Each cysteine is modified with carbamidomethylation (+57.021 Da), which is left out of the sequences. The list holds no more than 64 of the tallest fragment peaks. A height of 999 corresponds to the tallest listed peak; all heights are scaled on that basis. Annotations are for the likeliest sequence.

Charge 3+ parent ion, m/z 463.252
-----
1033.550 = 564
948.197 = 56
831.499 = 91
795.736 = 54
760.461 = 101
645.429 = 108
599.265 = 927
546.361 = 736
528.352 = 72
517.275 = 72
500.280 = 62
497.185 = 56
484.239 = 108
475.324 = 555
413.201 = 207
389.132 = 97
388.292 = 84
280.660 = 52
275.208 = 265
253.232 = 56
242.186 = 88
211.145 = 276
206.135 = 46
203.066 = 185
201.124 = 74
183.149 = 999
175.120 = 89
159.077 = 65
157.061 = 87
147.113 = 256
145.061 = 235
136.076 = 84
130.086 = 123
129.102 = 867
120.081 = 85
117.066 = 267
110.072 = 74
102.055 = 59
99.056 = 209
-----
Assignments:
147.113: y1
275.208: y2
388.292: y3
475.324: y4
546.361: y5
645.429: y6
760.461: y7
831.499: y8
1033.550: y10
517.275: y10++
145.061: b2
129.102: y1-H2O
130.086: y1-NH3
528.352: y5-H2O
117.066: a2
159.077: internal AS
183.149: internal PI-CO
201.124: internal IS
203.066: internal SD
211.145: internal PI
242.186: internal LK
389.132: internal SDAD
413.201: internal PISD
484.239: internal PISDA
599.265: internal PISDAD
Candidate sequences:
1. GSPISDADVASLKK: 99%
Mods: none | Chemical formula: C59H102N16O22 | Theoretical neutral mass: 1386.7355 Da | Bonds covered: 10 of 13 | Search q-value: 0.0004 | Protein: Catalase-peroxidase (katG, A0AA44WD45) | Species: Verticillium dahliae | Order not fixed by the main ion series: G1-S2, P3-I4, S5-D6

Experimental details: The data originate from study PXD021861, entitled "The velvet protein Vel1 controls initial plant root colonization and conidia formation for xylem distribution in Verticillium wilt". The origin of the sample is Verticillium dahliae JR2. Sample details: strain: JR2; material: mycelium; medium: potato dextrose medium; time: 72 h growth; extract: GFP-Trap affinity pull-down. Protein digestion was performed with trypsin. Data were collected on Q Exactive HF. Multiply charged fragments may be listed at their singly charged m/z, since the data were charge-deconvoluted.